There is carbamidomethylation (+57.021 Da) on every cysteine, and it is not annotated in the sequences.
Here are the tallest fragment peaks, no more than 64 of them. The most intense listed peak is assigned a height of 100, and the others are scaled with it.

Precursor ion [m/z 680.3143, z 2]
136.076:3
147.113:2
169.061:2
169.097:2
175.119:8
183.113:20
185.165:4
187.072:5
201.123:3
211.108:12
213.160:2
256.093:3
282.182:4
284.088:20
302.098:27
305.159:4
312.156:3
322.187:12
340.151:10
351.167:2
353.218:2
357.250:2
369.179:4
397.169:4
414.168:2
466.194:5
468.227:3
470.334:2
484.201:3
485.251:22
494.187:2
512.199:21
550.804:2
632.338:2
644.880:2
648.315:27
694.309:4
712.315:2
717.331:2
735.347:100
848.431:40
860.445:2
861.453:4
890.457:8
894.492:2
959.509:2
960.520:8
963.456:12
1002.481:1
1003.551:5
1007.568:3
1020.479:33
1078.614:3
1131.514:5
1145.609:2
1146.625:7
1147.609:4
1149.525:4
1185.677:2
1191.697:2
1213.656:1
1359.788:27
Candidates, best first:
1. (pyro)-QVEGDISYYFR | very high, 99%
Molecular formula: C63H86N14O20; Mass error: -0.2 ppm; Bonds covered: 9 of 10; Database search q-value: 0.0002; Neutral mass: 1358.614 Da
Fragment matches:
136.076:3 (immonium Y)
147.113:2 (?)
169.061:2 (EG-H2O internal)
169.097:2 (?)
175.119:8 (y1)
183.113:20 (a2)
185.165:4 (?)
187.072:5 (EG internal)
201.123:3 (IS internal)
211.108:12 (b2)
213.160:2 (?)
256.093:3 (?)
282.182:4 (?)
284.088:20 (EGD-H2O internal)
302.098:27 (EGD internal)
305.159:4 (y2-NH3)
312.156:3 (a3)
322.187:12 (y2)
340.151:10 (b3)
351.167:2 (?)
353.218:2 (?)
357.250:2 (?)
369.179:4 (a4)
397.169:4 (b4)
414.168:2 (SYY internal)
466.194:5 (?)
468.227:3 (y3-NH3)
470.334:2 (?)
484.201:3 (a5)
485.251:22 (y3)
494.187:2 (b5-H2O)
512.199:21 (b5)
550.804:2 (?)
632.338:2 (?)
644.880:2 (?)
648.315:27 (y4)
694.309:4 (b7-H2O)
712.315:2 (b7)
717.331:2 (y5-H2O)
735.347:100 (y5)
848.431:40 (y6)
860.445:2 (?)
861.453:4 (?)
890.457:8 (?)
894.492:2 (?)
959.509:2 (?)
960.520:8 (?)
963.456:12 (y7)
1002.481:1 (?)
1003.551:5 (?)
1007.568:3 (?)
1020.479:33 (y8)
1078.614:3 (?)
1131.514:5 (y9-H2O)
1145.609:2 (?)
1146.625:7 (?)
1147.609:4 (?)
1149.525:4 (y9)
1185.677:2 (?)
1191.697:2 (?)
1213.656:1 (?)
1359.788:27 (?)

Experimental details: Organisms in this study: Spodoptera frugiperda and Trichoplusia ni. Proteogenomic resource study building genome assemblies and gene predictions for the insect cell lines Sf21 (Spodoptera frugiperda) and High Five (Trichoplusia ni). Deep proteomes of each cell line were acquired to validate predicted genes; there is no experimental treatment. Conditions of this sample: strain: High Five; material: cells; extract: tryptic peptides, high pH reversed-phase prefractionated; method: MaxQuant Andromeda peak list, HCD FTMS. Proteins were digested with trypsin. Where isotope peaks gave a fragment's charge, it was converted to its singly charged m/z.